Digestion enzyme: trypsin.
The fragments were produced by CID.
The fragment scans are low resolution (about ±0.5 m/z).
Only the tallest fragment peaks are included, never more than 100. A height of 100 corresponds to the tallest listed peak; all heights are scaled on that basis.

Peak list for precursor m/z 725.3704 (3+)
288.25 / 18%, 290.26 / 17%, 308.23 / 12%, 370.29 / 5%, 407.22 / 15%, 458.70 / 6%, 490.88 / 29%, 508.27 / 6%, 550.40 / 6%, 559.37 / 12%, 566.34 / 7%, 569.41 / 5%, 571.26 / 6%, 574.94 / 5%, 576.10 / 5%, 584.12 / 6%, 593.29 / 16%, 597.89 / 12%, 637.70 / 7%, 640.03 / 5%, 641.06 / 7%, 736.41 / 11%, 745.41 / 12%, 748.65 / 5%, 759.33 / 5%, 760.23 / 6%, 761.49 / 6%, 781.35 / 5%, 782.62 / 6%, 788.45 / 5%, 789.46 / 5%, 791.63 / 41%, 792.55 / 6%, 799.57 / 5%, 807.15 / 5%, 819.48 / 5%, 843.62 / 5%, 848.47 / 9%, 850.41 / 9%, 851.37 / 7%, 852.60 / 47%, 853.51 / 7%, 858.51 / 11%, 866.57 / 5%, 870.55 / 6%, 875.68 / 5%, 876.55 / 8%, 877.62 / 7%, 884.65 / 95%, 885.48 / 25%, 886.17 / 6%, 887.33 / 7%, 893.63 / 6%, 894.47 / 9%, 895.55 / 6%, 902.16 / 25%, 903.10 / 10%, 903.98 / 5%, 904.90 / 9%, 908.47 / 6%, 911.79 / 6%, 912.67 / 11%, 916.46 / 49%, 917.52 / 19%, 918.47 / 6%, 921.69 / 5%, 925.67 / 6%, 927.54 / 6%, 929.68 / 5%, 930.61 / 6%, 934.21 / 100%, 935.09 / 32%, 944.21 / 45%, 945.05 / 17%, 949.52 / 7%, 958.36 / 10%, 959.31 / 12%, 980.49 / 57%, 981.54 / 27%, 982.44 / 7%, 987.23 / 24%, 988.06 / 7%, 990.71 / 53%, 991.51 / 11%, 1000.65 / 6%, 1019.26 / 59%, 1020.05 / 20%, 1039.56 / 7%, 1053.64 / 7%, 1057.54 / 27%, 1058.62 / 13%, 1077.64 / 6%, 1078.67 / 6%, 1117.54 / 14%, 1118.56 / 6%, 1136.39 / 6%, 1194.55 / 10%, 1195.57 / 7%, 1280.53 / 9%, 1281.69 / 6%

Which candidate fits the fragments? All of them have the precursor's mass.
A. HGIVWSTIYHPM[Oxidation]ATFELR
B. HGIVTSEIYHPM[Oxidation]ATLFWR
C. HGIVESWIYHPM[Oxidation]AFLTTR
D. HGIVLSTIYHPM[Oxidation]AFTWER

A

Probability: 99%
Ion assignments: y2 = 288.25, b3 = 308.23, b4 = 407.22, y8++ = 490.88, y9++ = 559.37, b5 = 593.29, b10++ = 597.89, y6 = 736.41, b7 = 781.35, y13++ = 791.63, y14++ = 884.65, b8 = 894.47, b8 isotope = 895.55, y15++ = 934.21, b16++ = 944.21, y8 = 980.49, y8 isotope = 981.54, y16++ = 990.71, b17++ = 1000.65, y17++ = 1019.26, b9-H2O = 1039.56, b9 = 1057.54, b9 isotope = 1058.62, y9 = 1117.54, y9 isotope = 1118.56, b10 = 1194.55, b10 isotope = 1195.57, y10 = 1280.53, y10 isotope = 1281.69